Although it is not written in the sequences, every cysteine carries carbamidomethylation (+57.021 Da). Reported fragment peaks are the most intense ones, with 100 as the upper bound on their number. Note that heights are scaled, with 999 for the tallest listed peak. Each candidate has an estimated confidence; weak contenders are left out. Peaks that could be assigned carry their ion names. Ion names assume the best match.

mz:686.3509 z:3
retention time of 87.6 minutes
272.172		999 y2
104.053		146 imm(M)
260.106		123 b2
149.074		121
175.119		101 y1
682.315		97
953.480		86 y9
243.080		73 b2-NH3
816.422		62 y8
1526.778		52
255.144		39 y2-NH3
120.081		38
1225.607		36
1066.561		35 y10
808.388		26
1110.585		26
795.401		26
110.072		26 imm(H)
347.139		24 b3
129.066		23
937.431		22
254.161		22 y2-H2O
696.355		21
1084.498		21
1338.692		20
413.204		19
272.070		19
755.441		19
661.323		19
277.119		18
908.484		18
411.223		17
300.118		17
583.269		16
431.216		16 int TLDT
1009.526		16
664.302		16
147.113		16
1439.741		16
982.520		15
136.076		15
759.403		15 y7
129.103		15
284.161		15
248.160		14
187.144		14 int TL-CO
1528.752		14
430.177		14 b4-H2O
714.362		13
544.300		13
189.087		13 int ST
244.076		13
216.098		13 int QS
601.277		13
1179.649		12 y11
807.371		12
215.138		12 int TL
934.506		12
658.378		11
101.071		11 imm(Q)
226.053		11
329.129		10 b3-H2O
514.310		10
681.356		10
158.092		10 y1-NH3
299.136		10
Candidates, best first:
#1 MQSTLDTTLIHGGLTTDPR (prob. 99%)
Modifications: none; Formula: C86H145N25O31S; Calculated monoisotopic mass: 2056.0259 Da; Precursor error: +2.4 ppm; Intensity explained: 66%; Backbone bonds with an ion: 9 of 18; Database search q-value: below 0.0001; Protein: Cystathionine beta-lyase (metC, A0AAI8MLY3); Protein positions: 1-19; Species: Helicobacter cinaedi; Residues whose order the peaks leave open: M1-Q2, T4-T8, G13-D17

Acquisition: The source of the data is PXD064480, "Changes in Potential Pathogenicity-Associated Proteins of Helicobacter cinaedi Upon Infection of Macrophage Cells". The sample is from Helicobacter cinaedi CCUG 18818 = ATCC BAA-847. Experimental condition: strain: ATCC BAA-847. Peptides were generated by digestion with trypsin. Instrument of acquisition: Q Exactive HF.